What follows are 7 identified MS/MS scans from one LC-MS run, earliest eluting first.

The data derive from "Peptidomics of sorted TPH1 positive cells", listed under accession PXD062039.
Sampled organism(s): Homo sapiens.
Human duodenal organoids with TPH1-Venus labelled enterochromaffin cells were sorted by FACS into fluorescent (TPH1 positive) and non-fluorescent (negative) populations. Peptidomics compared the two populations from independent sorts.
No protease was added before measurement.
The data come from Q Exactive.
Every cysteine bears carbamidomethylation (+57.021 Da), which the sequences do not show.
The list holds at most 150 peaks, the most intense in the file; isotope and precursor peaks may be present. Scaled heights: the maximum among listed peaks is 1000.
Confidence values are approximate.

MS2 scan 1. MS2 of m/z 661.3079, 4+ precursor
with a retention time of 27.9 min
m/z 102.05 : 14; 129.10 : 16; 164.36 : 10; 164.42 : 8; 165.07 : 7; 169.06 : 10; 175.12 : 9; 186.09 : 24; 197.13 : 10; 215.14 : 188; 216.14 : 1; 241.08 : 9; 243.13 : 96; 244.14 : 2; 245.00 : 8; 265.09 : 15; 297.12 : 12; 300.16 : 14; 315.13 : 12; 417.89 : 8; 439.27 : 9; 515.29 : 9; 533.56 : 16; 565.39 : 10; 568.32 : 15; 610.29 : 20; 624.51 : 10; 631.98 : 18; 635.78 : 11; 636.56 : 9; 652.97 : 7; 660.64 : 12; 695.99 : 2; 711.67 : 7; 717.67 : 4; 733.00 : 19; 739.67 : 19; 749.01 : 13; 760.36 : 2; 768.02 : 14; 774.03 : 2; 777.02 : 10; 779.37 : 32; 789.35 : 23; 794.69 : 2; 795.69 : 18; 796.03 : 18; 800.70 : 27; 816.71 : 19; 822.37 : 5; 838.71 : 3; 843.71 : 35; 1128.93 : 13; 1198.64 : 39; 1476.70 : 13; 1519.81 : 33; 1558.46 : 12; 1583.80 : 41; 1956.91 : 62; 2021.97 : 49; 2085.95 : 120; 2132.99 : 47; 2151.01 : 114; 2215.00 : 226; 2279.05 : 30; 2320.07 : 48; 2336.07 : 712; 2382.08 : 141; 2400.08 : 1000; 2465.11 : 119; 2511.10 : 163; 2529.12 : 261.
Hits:
* LEGQEEEEDNRDSSM(+15.99)KLSFRAR (confidence 90%)
Molecular formula: C106H172N34O43S
Calculated monoisotopic mass: 2641.2038 Da
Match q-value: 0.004
Annotated peaks: 102.05 [imm(E)] | 175.12 [y1] | 186.09 [GQ internal] | 215.14 [a2] | 216.14 [a2 M+1] | 243.13 [b2] | 244.14 [b2 M+1] | 297.12 [EGQ-H2O internal] | 300.16 [b3] | 315.13 [EGQ internal] | 439.27 [y7^2] | 652.97 [y16^3] | 695.99 [y17^3] | 800.70 [y20^3] | 843.71 [y21^3] | 1198.64 [y10] | 1519.81 [y13-CH4SO] | 1583.80 [y13] | 1956.91 [y16] | 2085.95 [y17] | 2151.01 [y18-CH4SO] | 2215.00 [y18] | 2279.05 [y19-CH4SO] | 2336.07 [y20-CH4SO] | 2382.08 [y20-H2O] | 2400.08 [y20] | 2511.10 [y21-H2O] | 2529.12 [y21]

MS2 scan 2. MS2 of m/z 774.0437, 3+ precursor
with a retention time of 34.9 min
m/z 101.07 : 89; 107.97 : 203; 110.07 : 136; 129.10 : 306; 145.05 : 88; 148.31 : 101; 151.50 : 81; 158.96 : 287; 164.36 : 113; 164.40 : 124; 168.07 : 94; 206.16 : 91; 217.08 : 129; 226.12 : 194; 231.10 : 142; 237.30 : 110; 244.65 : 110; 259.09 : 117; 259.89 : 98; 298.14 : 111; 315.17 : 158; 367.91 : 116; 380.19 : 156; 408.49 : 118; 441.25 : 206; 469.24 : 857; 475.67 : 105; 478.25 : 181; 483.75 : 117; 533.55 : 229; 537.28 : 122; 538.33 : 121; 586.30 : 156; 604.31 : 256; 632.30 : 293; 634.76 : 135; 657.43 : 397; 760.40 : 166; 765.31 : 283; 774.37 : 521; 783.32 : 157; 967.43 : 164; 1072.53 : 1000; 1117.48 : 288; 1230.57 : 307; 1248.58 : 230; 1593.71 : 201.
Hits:
* EEATNTHPPASLPSQKYPGPQA (confidence 90%)
Molecular formula: C101H154N28O35
Calculated monoisotopic mass: 2319.1131 Da
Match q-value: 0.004
Annotated peaks: 101.07 [imm(Q)] | 110.07 [imm(H)] | 226.12 [PQ internal] | 231.10 [a2] | 259.09 [b2] | 298.14 [y3-NH3] | 315.17 [y3] | 380.19 [PGPQ internal] | 441.25 [PSQK internal] | 469.24 [y5] | 604.31 [PSQKY internal] | 632.30 [y6] | 760.40 [y7] | 765.31 [b7-H2O] | 783.32 [b7] | 1072.53 [y10] | 1117.48 [b11-H2O] | 1230.57 [b12-H2O] | 1248.58 [b12]

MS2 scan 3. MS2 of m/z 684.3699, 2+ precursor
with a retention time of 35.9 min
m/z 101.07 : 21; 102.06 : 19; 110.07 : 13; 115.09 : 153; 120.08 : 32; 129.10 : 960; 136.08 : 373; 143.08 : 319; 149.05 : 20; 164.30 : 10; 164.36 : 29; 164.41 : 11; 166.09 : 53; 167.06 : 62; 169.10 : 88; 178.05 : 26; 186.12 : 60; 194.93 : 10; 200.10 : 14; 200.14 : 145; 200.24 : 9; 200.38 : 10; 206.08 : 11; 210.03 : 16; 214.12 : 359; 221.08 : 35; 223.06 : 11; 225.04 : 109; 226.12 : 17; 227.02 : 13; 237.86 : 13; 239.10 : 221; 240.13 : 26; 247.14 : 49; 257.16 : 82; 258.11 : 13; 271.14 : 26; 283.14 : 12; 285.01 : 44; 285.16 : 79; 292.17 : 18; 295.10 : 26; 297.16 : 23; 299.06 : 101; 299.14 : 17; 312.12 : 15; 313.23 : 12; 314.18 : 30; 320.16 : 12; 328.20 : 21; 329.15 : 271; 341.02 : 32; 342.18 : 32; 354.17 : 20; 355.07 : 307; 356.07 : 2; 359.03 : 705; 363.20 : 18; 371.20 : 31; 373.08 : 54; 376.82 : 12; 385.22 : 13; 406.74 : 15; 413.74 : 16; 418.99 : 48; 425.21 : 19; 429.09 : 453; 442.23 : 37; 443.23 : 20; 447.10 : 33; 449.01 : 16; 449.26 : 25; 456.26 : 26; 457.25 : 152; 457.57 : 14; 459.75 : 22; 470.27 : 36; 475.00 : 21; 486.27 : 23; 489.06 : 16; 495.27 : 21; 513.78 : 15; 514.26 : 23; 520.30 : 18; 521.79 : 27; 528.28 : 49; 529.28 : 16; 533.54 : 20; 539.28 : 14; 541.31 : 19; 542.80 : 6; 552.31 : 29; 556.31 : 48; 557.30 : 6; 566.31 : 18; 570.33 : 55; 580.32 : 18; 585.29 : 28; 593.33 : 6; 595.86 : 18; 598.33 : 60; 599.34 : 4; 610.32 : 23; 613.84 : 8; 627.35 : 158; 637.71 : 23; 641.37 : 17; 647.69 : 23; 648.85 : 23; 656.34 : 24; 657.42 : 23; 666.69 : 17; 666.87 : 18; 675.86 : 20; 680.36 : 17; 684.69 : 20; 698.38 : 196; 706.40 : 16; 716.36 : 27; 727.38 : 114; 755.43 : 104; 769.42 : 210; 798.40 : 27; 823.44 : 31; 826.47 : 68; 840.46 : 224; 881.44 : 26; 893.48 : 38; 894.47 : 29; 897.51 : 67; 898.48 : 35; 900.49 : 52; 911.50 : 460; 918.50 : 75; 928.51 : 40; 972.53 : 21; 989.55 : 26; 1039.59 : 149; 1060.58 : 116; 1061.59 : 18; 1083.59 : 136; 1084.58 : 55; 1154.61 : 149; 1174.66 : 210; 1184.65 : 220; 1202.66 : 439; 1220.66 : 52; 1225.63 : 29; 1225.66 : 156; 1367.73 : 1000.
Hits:
* AAAAGKQELAKYF (confidence 99%)
Molecular formula: C63H98N16O18
Calculated monoisotopic mass: 1366.7245 Da
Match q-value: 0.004
Annotated peaks: 101.07 [imm(Q)] | 102.06 [imm(E)] | 115.09 [a2] | 120.08 [imm(F)] | 136.08 [imm(Y)] | 143.08 [b2] | 166.09 [y1] | 186.12 [a3] | 200.10 [AAG internal] | 214.12 [b3] | 257.16 [a4] | 271.14 [AAAG internal] | 285.16 [b4] | 313.23 [LAK internal] | 314.18 [a5] | 328.20 [AAGK internal] | 329.15 [y2] | 342.18 [b5] | 363.20 [AKY internal] | 385.22 [AGKQ internal] | 442.23 [QELA internal] | 443.23 [GKQE internal] | 456.26 [b10^2] | 457.25 [y3] | 470.27 [b6] | 513.78 [y8^2] | 520.30 [b11^2] | 528.28 [y4] | 580.32 [b7-H2O] | 598.33 [b7] | 641.37 [y5] | 648.85 [y12^2] | 675.86 [parent-NH3^2] | 727.38 [b8] | 823.44 [b9-NH3] | 840.46 [b9] | 881.44 [y7-NH3] | 893.48 [b10-H2O] | 894.47 [b10-NH3] | 911.50 [b10] | 1039.59 [b11] | 1083.59 [y9] | 1154.61 [y10] | 1174.66 [a12] | 1184.65 [b12-H2O] | 1202.66 [b12] | 1225.66 [y11] | 1367.73 [parent]

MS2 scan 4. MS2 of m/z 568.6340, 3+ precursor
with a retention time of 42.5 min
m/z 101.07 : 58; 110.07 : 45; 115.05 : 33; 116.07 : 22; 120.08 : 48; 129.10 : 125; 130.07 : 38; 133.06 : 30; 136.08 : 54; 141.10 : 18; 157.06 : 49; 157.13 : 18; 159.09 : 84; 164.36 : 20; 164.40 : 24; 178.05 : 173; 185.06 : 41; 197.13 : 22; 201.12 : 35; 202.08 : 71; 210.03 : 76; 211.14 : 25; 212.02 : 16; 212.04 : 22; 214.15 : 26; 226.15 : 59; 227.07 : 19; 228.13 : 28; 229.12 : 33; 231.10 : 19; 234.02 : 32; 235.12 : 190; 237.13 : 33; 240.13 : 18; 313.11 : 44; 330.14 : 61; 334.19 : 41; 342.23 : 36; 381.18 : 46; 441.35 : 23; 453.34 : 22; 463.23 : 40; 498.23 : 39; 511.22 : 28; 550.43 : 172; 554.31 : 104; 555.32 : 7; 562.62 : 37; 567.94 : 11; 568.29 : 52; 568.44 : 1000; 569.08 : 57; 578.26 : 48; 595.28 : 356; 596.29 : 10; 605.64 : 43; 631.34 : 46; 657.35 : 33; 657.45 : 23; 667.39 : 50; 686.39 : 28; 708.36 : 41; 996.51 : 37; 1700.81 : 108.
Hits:
* SNQLPKAAWIPHVEN (confidence 99%)
Molecular formula: C77H118N22O22
Calculated monoisotopic mass: 1702.8791 Da
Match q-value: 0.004
Annotated peaks: 101.07 [imm(Q)] | 110.07 [imm(H)] | 115.05 [y1-H2O] | 133.06 [y1] | 159.09 [imm(W)] | 185.06 [b2-NH3] | 202.08 [b2] | 313.11 [b3-NH3] | 330.14 [b3] | 334.19 [PHV internal] | 463.23 [PHVE internal] | 498.23 [y4] | 554.31 [PKAAW internal] | 562.62 [parent-H2O^3] | 578.26 [y5-NH3] | 595.28 [y5] | 596.29 [y5 M+1] | 631.34 [y11^2] | 667.39 [PKAAWI internal] | 708.36 [y6] | 996.51 [b9]

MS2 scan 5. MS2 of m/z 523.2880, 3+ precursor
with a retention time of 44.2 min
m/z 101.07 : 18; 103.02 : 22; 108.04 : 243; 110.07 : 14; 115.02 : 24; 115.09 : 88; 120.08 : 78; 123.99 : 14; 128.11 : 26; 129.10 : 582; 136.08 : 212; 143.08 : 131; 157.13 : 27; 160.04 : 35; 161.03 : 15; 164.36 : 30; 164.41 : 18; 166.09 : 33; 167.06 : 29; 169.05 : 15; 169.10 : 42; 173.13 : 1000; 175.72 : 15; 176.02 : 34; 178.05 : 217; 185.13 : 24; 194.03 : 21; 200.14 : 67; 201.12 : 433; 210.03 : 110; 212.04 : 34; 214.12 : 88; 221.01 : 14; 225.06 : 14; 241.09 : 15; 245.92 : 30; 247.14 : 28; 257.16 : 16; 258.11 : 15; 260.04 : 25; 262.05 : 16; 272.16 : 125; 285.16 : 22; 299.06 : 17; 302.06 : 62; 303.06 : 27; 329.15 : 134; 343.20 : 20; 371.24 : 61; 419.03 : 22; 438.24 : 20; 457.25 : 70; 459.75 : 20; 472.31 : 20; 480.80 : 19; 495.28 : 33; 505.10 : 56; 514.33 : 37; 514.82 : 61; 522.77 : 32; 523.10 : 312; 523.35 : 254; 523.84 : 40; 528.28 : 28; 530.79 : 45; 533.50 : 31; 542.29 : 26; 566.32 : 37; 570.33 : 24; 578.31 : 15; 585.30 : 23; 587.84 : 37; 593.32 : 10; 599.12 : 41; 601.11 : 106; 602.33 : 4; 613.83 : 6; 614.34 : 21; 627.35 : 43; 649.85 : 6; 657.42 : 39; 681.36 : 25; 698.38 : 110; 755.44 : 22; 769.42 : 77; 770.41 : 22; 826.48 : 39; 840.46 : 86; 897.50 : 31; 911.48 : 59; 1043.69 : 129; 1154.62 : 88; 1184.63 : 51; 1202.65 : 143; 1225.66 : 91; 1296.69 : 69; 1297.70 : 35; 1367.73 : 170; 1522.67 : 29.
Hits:
* SLAAAAGKQELAKYF (confidence 99%)
Molecular formula: C72H114N18O21
Calculated monoisotopic mass: 1566.8406 Da
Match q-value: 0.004
Annotated peaks: 101.07 [imm(Q)] | 120.08 [imm(F)] | 136.08 [imm(Y)] | 166.09 [y1] | 173.13 [a2] | 201.12 [b2] | 214.12 [AAA internal] | 257.16 [AGK internal] | 272.16 [b3] | 285.16 [AAAA internal] | 329.15 [y2] | 343.20 [b4] | 457.25 [y3] | 528.28 [y4] | 542.29 [b7] | 1154.62 [y10] | 1225.66 [y11] | 1296.69 [y12] | 1297.70 [y12 M+1] | 1367.73 [y13]

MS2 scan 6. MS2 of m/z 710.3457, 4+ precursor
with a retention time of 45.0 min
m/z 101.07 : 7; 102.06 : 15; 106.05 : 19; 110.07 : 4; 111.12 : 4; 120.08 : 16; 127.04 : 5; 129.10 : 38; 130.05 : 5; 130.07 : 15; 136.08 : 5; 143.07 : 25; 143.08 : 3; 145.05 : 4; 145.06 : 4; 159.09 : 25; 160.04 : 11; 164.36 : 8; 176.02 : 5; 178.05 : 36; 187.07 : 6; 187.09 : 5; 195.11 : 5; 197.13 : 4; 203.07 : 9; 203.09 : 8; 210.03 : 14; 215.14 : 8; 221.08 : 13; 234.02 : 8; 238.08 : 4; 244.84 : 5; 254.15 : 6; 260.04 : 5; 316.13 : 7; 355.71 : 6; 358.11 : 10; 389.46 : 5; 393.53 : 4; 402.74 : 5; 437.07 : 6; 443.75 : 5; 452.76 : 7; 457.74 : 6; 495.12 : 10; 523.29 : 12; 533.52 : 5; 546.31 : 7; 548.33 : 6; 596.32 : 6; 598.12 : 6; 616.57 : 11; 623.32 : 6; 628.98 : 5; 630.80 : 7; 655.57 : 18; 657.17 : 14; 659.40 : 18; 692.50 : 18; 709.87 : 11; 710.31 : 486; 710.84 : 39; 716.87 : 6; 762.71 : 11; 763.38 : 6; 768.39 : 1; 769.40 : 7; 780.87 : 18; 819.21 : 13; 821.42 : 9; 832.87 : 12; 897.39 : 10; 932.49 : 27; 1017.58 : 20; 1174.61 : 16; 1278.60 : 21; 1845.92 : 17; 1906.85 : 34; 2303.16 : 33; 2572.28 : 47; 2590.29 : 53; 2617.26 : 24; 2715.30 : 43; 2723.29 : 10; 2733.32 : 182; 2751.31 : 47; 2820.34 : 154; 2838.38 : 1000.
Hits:
* LFRGGKSGELEQEEERLSKEWEDS (confidence 90%)
Molecular formula: C121H188N34O45
Calculated monoisotopic mass: 2837.3468 Da
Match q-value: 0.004
Annotated peaks: 101.07 [imm(Q)] | 102.06 [imm(E)] | 106.05 [y1] | 120.08 [imm(F)] | 159.09 [imm(W)] | 203.07 [y2-H2O] | 221.08 [y2] | 457.74 [b9-H2O^2] | 523.29 [b10^2] | 630.80 [y10-H2O^2] | 659.40 [b6] | 768.39 [b20^3] | 780.87 [b14^2] | 832.87 [y13^2] | 897.39 [y14^2] | 932.49 [b9] | 1174.61 [b11] | 1278.60 [y10] | 1845.92 [b16] | 1906.85 [y15] | 2303.16 [b20] | 2715.30 [b23-H2O] | 2733.32 [b23]

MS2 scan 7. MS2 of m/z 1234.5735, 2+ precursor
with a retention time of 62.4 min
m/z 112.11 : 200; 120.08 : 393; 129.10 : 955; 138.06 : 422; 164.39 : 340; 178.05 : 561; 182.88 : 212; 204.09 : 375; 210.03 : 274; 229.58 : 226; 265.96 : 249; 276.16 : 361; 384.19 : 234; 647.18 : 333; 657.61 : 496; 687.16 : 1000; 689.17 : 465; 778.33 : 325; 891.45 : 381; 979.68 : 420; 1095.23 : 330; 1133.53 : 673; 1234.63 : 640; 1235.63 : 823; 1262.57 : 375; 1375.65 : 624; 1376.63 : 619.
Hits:
* SGFEDELSEVLENQSSQAELKE (confidence 90%)
Molecular formula: C103H162N26O44
Calculated monoisotopic mass: 2467.1238 Da
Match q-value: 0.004
Annotated peaks: 120.08 [imm(F)] | 276.16 [y2] | 778.33 [b7] | 891.45 [y8] | 1133.53 [y10] | 1262.57 [y11] | 1375.65 [y12]